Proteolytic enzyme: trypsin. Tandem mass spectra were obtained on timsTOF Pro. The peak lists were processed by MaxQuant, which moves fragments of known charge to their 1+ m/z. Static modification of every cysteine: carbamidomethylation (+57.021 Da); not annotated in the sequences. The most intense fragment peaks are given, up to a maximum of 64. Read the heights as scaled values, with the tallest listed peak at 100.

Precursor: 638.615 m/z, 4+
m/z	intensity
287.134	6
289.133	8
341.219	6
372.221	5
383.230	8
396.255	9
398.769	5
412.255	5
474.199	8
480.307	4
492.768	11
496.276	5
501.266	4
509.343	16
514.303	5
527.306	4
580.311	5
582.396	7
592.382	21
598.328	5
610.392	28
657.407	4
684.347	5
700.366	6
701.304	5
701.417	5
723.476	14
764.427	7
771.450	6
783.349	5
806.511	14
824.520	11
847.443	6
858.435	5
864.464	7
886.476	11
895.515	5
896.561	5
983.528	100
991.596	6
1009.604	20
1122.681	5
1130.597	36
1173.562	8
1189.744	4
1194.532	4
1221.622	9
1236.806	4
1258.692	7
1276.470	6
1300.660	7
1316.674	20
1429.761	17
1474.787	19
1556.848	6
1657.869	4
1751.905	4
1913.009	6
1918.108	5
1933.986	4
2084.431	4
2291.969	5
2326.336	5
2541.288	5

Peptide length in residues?
The peptide is 22 residues long.

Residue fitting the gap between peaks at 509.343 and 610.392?
The distance between the peaks is 101.049, which fits the residue mass of threonine (T), 101.048.

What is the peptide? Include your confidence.
KVPAITLTANIIWFPDNFLIHK, 0.99

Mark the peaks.
y5 657.407, y6 771.450, y7 886.476, y8 983.528, y9 1130.597, y10 1316.674, y11 1429.761, y14 2+ 864.464, b5 509.343, b6 610.392, b7 723.476, b8 824.520, b10 1009.604, b11 1122.681, b6-H2O 592.382, b8-H2O 806.511, b10-H2O 991.596, a6 582.396, internal TAN 287.134, internal NII 341.219, internal PAIT 383.230, internal ANII 412.255, internal FPDN 474.199, internal PDNFLI 700.366

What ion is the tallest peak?
At m/z 983.528 the ion is y8, which denotes the last 8 residues (PDNFLIHK), charge 1+.

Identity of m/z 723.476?
At m/z 723.476 the ion is b7, which denotes the first 7 residues (KVPAITL), charge 1+.